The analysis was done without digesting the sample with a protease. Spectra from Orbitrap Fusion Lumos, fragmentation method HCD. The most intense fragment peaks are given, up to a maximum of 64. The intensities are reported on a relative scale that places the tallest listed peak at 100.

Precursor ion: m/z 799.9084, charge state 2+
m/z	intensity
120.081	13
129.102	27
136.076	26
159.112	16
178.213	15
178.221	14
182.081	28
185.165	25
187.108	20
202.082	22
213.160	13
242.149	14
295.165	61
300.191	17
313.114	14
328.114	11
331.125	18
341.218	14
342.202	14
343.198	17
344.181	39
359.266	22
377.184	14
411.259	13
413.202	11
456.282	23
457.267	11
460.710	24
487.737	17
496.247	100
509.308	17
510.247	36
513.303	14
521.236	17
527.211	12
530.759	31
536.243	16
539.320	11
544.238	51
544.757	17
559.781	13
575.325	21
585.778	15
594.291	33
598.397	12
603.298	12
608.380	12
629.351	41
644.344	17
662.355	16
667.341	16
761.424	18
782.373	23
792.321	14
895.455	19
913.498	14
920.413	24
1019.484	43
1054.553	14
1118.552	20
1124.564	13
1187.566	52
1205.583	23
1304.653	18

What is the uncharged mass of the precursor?
Neutral mass: 1597.802 Da; formula: (m/z − 1.00728) × 2.

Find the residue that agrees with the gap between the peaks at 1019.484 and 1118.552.
The step is 99.068; valine (V) has residue mass 99.068 and matches it.

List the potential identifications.
NSENVTM[Oxidation]KVVSVLY - 0.99

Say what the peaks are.
y2 = 295.165; b11-H2O = 1187.566; b5 = 544.238; b9 = 1019.484; b9²⁺ = 510.247; b11-H2O²⁺ = 594.291; y1 = 182.081; imm Y = 136.076; b8²⁺ = 460.710; b8 = 920.413; b11 = 1205.583; b2 = 202.082; b10 = 1118.552; b12 = 1304.653; b3 = 331.125; int(SVL) = 300.191; int(TM[Oxidation]K) = 377.184; b10-CH4SO = 1054.553; b3-H2O = 313.114; b7 = 792.321; b10²⁺ = 559.781; b11²⁺ = 603.298; b5-NH3 = 527.211

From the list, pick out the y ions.
y1 and y2.

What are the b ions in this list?
b2, b3, b5, b7, b8, b9, b10, b11 and b12.

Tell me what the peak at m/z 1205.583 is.
That's b11 at m/z 1205.583, in other words the first 11 residues (NSENVTMKVVS), charge 1+.

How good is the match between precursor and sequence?
Error in ppm: +0.1 (calculated m/z 799.9084).